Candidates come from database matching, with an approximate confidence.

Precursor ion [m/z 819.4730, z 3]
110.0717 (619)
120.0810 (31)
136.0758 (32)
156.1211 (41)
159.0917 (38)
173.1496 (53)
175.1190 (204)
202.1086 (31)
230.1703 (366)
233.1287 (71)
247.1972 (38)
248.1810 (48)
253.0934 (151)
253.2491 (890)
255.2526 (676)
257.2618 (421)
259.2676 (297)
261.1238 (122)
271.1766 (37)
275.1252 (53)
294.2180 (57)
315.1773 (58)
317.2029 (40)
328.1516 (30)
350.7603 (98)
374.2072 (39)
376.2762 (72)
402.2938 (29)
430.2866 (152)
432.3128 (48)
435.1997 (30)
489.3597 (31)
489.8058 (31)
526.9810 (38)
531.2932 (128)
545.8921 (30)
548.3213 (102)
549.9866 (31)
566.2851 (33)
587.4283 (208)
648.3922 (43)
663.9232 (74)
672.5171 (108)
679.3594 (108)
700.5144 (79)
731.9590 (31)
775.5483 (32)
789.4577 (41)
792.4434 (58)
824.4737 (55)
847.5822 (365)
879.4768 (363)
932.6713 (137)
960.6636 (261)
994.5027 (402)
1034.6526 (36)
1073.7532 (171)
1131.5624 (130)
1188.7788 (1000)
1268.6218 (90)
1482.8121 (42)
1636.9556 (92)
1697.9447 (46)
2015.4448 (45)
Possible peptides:
- [+229.1629]-K[+229.1629]LFLLDHHDSIMPYLR, probability 0.65
- [+229.1629]-K[+229.1629]LFILDHHDSLMPYLR, probability 0.35
Fragment assignments (first sequence):
m/z 1188.7788: b6
m/z 110.0717: imm. H
m/z 994.5027: y8
m/z 230.1703: tag ion
m/z 847.5822: b3
m/z 879.4768: y7
m/z 960.6636: b4
m/z 587.4283: b1
m/z 175.1190: y1
m/z 1073.7532: b5
m/z 253.0934: internal DH
m/z 932.6713: a4
m/z 1131.5624: y9
m/z 531.2932: y4-NH3
m/z 261.1238: internal PY
m/z 672.5171: a2
m/z 679.3594: y5
m/z 548.3213: y4
m/z 350.7603: b2++
m/z 1268.6218: y10
m/z 700.5144: b2
m/z 233.1287: internal PY-CO
m/z 792.4434: y6
m/z 294.2180: b1++
m/z 824.4737: b10-NH3++
m/z 275.1252: internal HH
m/z 789.4577: b9++
m/z 374.2072: internal PYL
m/z 271.1766: y2-NH3
m/z 566.2851: y9++
m/z 136.0758: imm. Y
m/z 120.0810: imm. F

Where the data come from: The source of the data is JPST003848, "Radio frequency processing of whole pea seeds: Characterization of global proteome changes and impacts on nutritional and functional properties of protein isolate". Sample origin: Lathyrus oleraceus subsp. oleraceus. Experimental condition: material: seed protein isolate. Peptides were produced with trypsin as the protease. Spectra were acquired on Q Exactive.